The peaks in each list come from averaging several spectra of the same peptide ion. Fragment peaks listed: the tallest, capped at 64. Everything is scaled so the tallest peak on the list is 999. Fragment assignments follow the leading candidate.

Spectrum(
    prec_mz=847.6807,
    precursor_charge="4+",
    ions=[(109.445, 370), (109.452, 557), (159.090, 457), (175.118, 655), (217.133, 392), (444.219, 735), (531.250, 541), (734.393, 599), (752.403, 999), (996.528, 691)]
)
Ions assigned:
  159.090 imm W
  175.118 y1
  444.219 y4
  531.250 y5
  734.393 b5-18
  752.403 b5
  996.528 b7
Potential peptides:
#1 [+304.2054]-TTSGTPFLFPTTGTGAWESALTNTLSPGDR | 60%
#2 something else | 40%

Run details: The specimen is from Arabidopsis thaliana. Fragmentation technique: HCD.